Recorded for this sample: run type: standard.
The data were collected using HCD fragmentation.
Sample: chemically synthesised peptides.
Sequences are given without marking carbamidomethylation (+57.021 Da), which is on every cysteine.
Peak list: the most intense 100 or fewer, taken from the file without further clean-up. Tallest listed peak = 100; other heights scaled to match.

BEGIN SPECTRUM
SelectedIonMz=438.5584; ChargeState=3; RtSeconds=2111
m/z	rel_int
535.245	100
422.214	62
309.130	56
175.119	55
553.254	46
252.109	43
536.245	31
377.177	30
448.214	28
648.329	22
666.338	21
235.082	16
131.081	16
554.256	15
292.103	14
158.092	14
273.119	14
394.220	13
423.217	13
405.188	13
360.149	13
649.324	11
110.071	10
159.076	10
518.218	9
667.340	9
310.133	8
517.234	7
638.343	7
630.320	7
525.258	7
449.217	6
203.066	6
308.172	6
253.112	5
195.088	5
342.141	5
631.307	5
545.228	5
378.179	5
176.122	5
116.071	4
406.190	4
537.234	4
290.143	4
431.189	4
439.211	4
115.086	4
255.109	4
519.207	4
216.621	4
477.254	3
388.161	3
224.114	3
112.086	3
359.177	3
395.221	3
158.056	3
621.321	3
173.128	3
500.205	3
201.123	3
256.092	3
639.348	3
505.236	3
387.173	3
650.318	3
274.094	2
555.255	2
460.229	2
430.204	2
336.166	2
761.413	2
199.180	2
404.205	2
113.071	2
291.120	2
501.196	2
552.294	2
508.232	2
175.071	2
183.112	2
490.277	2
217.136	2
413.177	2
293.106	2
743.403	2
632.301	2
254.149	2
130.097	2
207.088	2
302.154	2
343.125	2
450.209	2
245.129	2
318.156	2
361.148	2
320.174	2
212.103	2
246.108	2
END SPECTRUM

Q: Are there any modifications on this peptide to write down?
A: No, none.

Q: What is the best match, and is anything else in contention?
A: NHGIMLLSASDR 99%

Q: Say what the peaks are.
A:
- 110.071: immonium H
- 112.086: immonium R-NH3
- 131.081: int. SA-CO
- 158.092: y1-NH3
- 159.076: int. SA
- 173.128: int. LS-CO
- 175.071: int. SD-CO
- 175.119: y1
- 176.122: y1 iso1
- 183.112: int. LS-H2O
- 195.088: int. HG
- 201.123: int. LS
- 203.066: int. SD
- 217.136: int. IM-CO
- 224.114: a2
- 235.082: b2-NH3
- 245.129: int. IM
- 246.108: int. SAS
- 252.109: b2
- 253.112: b2 iso1
- 273.119: y2-NH3
- 290.143: y2
- 291.120: b3-H2O
- 292.103: b3-NH3
- 293.106: b3-NH3 iso1
- 302.154: int. GIM
- 308.172: int. HGI
- 309.130: b3
- 310.133: b3 iso1
- 360.149: y3-NH3
- 377.177: y3
- 378.179: y3 iso1
- 394.220: a4
- 395.221: a4 iso1
- 404.205: b4-H2O
- 405.188: b4-NH3
- 406.190: b4-NH3 iso1
- 422.214: b4
- 423.217: b4 iso1
- 430.204: y4-H2O
- 431.189: y4-NH3
- 439.211: int. HGIM
- 448.214: y4
- 449.217: y4 iso1
- 517.234: y5-H2O
- 518.218: y5-NH3
- 525.258: a5
- 535.245: y5
- 536.245: y5 iso1
- 553.254: b5
- 554.256: b5 iso1
- 555.255: b5 iso2
- 630.320: y6-H2O
- 631.307: y6-NH3
- 638.343: a6
- 639.348: a6 iso1
- 648.329: y6
- 666.338: b6
- 667.340: b6 iso1
- 743.403: y7-H2O
- 761.413: y7

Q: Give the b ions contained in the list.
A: b2, b3, b4, b5 and b6.